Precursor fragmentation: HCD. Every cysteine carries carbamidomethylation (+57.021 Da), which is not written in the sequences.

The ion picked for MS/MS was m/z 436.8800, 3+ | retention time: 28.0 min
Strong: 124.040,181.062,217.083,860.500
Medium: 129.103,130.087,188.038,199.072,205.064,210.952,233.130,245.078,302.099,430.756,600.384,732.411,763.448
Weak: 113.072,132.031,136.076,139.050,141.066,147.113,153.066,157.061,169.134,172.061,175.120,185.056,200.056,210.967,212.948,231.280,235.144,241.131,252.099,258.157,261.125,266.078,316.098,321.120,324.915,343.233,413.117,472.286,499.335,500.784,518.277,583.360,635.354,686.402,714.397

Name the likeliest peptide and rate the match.
1) DEGM[+15.9949]PYTRPVK (confidence 99%)

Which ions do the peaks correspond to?
129.10 (y1-H2O+), 130.09 (y1-NH3+), 136.08 (Imm-Y), 147.11 (y1+), 205.06 (internal-GM[+15.9949]), 217.08 (a2+), 233.13 (internal-PY-CO), 245.08 (b2+), 258.16 (internal-TR), 261.13 (internal-PY), 302.10 (b3+), 343.23 (y3+), 430.76 (y7++), 499.34 (y4+), 518.28 (internal-PYTR), 583.36 (y5-NH3+), 600.38 (y5+), 714.40 (internal-PYTRPV), 763.45 (y6+), 860.50 (y7+)

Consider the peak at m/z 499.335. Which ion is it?
That peak, m/z 499.335, is y4+: the last 4 residues (RPVK), charge 1+.

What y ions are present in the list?
y1, y3, y4, y5, y6 and y7.